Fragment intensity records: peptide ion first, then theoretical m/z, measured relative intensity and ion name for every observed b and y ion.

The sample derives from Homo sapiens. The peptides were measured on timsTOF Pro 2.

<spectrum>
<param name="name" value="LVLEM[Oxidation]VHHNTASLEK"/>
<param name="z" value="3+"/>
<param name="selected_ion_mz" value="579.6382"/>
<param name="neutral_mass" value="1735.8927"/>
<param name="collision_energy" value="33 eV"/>
<masses>326.24 389.24 455.29 476.27 518.76 568.30 602.32 641.81 648.36 701.39 706.34 731.38 762.40 762.88 795.90 812.41 838.45 899.46 1036.52</masses>
<heights>60.06 41.67 29.52 28.47 37.50 65.97 37.84 48.61 100.00 43.07 89.94 57.62 86.13 94.09 94.43 81.93 35.42 28.81 32.30</heights>
<ann>"b3" "y3" "b4" "y4" "y9++" "y10++" "b5" "y11++" "y6" "b6" "y12++" "b13++" "y7" "y13++" "b14++" "y14++" "b7" "y8" "y9"</ann>
</spectrum>

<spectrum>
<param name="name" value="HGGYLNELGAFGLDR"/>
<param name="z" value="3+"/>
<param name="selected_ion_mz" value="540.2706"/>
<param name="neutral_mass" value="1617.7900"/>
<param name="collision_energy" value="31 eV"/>
<masses>290.15 386.17 403.23 415.17 460.25 528.26 607.32 642.30 678.36 735.38 771.34 848.46 941.45 977.51</masses>
<heights>45.26 43.80 42.82 27.49 79.79 55.47 28.47 41.60 25.05 100.00 33.33 22.39 14.84 14.36</heights>
<ann>"y2" "b7++" "y3" "b4" "y4" "b5" "y5" "b6" "y6" "y7" "b7" "y8" "b9" "y9"</ann>
</spectrum>

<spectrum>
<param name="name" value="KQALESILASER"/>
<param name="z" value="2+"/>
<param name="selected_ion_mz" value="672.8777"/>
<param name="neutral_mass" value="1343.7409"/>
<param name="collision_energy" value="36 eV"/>
<masses>391.19 441.28 462.23 570.32 688.40 770.44 775.43 904.47 1017.56 1088.59 1216.65</masses>
<heights>80.96 22.12 49.56 27.00 88.48 46.90 100.00 29.20 51.32 55.76 46.90</heights>
<ann>"y3" "b4" "y4" "b5" "y6" "b7" "y7" "y8" "y9" "y10" "y11"</ann>
</spectrum>

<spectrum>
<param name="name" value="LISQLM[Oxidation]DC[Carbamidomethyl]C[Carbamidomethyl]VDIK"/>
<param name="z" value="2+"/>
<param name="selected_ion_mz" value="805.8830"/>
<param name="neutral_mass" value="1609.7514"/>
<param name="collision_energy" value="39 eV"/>
<masses>227.18 314.21 375.22 442.27 474.29 555.35 634.32 702.39 794.35 909.38 1056.42 1169.50 1297.56 1384.59</masses>
<heights>16.98 79.88 100.00 98.10 66.65 57.23 45.29 40.26 45.92 13.83 54.74 50.29 59.13 89.31</heights>
<ann>"b2" "b3" "y3" "b4" "y4" "b5" "y5" "b6" "y6" "y7" "y8" "y9" "y10" "y11"</ann>
</spectrum>

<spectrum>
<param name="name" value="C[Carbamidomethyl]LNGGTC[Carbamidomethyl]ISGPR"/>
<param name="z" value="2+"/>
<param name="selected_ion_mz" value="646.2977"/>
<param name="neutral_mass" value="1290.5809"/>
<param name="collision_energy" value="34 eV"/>
<masses>329.19 388.16 416.23 529.31 689.34 790.39 847.41 904.43 1018.47</masses>
<heights>63.43 81.30 100.00 45.53 57.86 77.44 50.63 57.47 80.42</heights>
<ann>"y3" "b3" "y4" "y5" "y6" "y7" "y8" "y9" "y10"</ann>
</spectrum>

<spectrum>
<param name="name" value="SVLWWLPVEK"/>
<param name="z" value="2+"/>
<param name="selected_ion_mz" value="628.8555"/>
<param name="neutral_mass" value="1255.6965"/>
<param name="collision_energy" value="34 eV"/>
<masses>300.19 472.28 585.36 672.35 771.44 785.43 957.52 1070.60</masses>
<heights>100.00 68.90 81.45 79.49 75.49 72.17 91.41 60.25</heights>
<ann>"b3" "y4" "y5" "b5" "y6" "b6" "y7" "y8"</ann>
</spectrum>

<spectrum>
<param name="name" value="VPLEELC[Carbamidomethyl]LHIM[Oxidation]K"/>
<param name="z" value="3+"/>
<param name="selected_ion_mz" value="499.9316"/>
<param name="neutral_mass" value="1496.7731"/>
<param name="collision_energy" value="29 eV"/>
<masses>294.15 407.23 409.21 465.75 530.27 544.29 568.30 594.79 651.33 657.38 681.38 699.86 817.41 930.49 1059.53 1188.58 1301.66</masses>
<heights>43.46 17.24 37.23 25.29 29.88 51.71 20.23 43.21 71.73 31.96 24.60 31.96 100.00 24.37 20.23 51.03 27.12</heights>
<ann>"y2" "y3" "y6++" "y7++" "y8++" "y4" "b5" "y9++" "y10++" "y5" "b6" "y11++" "y6" "y7" "y8" "y9" "y10"</ann>
</spectrum>

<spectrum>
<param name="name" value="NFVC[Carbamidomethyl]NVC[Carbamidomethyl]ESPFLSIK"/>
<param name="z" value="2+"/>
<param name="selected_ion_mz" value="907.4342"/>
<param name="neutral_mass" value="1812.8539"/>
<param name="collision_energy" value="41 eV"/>
<masses>262.12 347.23 361.19 521.22 635.26 704.43 734.33 791.47 920.51 1023.40 1080.54 1110.43 1179.61 1293.65 1453.68 1554.67</masses>
<heights>95.31 100.00 60.01 68.85 19.41 77.05 77.64 47.66 60.01 70.61 45.87 97.66 39.40 34.72 46.46 41.77</heights>
<ann>"b2" "y3" "b3" "b4" "b5" "y6" "b6" "y7" "y8" "b8" "y9" "b9" "y10" "y11" "y12" "b13"</ann>
</spectrum>

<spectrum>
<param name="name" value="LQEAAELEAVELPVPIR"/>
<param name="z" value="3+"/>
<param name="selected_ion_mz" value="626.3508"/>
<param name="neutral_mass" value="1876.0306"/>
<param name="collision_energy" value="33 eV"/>
<masses>242.15 291.19 371.19 385.26 484.32 513.27 561.83 581.38 642.31 694.46 755.39 823.50 884.44 922.57 955.47 1054.54 1122.65 1183.58</masses>
<heights>57.32 34.67 33.96 45.51 32.79 44.80 52.59 100.00 32.30 11.79 18.87 31.59 21.70 6.13 30.42 32.79 27.37 17.46</heights>
<ann>"b2" "y5++" "b3" "y3" "y4" "b5" "y10++" "y5" "b6" "y6" "b7" "y7" "b8" "y8" "b9" "b10" "y10" "b11"</ann>
</spectrum>

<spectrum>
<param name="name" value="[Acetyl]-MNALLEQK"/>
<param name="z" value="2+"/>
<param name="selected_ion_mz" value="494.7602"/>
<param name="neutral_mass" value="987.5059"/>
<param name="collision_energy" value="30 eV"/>
<masses>359.14 517.30 630.38 701.42 815.46</masses>
<heights>95.65 72.66 100.00 44.09 60.89</heights>
<ann>"b3" "y4" "y5" "y6" "y7"</ann>
</spectrum>

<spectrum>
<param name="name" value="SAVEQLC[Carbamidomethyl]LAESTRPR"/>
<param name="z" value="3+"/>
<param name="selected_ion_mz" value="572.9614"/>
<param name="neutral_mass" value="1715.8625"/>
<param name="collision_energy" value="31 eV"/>
<masses>272.17 387.19 428.27 465.26 545.28 601.82 616.35 665.85 730.37 745.40 779.90 815.42 816.43 929.52 1089.55</masses>
<heights>14.31 28.61 19.81 50.83 70.07 40.19 13.21 38.53 100.00 9.91 51.76 28.44 9.72 31.01 13.94</heights>
<ann>"y2" "b4" "y3" "y8++" "y9++" "y10++" "y5" "y11++" "y12++" "y6" "y13++" "y14++" "y7" "y8" "y9"</ann>
</spectrum>